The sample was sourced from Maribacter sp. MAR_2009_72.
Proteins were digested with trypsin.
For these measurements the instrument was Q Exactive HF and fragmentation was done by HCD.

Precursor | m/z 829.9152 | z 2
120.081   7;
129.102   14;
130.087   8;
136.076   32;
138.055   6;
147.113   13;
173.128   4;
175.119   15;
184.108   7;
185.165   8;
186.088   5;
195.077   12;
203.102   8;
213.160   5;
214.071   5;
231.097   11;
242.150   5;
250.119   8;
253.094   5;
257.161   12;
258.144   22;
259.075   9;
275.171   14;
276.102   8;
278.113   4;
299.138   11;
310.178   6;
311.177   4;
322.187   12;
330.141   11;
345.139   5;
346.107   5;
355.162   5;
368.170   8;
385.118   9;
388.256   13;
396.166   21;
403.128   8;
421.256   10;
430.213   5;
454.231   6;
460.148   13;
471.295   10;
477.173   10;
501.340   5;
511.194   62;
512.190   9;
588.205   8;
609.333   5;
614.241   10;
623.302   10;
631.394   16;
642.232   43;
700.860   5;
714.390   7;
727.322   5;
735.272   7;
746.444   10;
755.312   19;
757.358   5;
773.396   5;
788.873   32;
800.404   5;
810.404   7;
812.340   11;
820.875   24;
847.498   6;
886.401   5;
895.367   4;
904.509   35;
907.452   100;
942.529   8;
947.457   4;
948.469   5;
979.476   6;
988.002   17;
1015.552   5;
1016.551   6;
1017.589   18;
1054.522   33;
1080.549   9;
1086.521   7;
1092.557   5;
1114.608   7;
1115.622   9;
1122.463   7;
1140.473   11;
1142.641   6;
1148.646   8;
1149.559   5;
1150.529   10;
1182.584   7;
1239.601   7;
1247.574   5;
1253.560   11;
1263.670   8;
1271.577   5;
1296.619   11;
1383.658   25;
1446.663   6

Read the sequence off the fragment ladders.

The neutral mass is 1657.816 Da for the 2+ precursor at m/z 829.9152.

y series, C-terminal end first, starting from the mass of water plus a proton (19.018):
y1 147.113: +128.095 = K
y2 275.171: +128.058 = Q
y3 388.256: +113.085 = L/I
y4 501.340: +113.084 = L/I
y? 746.444: +245.104 = a gap (residues unknown)
y? 847.498: +101.054 = T
y? 904.509: +57.011 = G
y? 1017.589: +113.080 = L/I
y? 1148.646: +131.057 = M
y? 1263.670: +115.024 = D
Delta mass, final y ion to intact peptide (MH+): 395.15 = a gap (residues unknown)

From the N-terminus, the b series, with one proton (1.007) as its origin:
b? 396.166: +395.159 = a gap (residues unknown)
b? 511.194: +115.028 = D
b? 642.232: +131.038 = M
b? 755.312: +113.080 = L/I
b? 812.340: +57.028 = G
b? 1271.577: +459.237 = a gap (residues unknown)
Subtract the last b ion from the whole peptide (MH+, less water): 369.24 = a gap (residues unknown)

The steps fix [395.159 Da]DMLGT[245.104 Da]LLQK, where a mass stands for residues that they leave open. Leu and Ile weigh the same, so both are written L.

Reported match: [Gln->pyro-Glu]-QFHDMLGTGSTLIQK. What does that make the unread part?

- [Gln->pyro-Glu]-QFH: calculated 395.159, observed 395.159
- GST: calculated 245.101, observed 245.104
Peptide mass: 1657.813 Da (calculated).

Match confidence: 99%
Marked peaks:
y1 147.113
y2 275.171
y3 388.256
y4 501.340
y7 746.444
y8 847.498
y9 904.509
y10 1017.589
y11 1148.646
y12 1263.670
y13^2 700.860
b3 396.166
b4 511.194
b5 642.232
b6 755.312
b7 812.340
b12 1271.577
y1-H2O 129.102
y1-NH3 130.087
y2-H2O 257.161
y2-NH3 258.144
b8-H2O 895.367
b11-H2O 1140.473
b12-H2O 1253.560
a3 368.170
a5 614.241
a6 727.322
imm F 120.081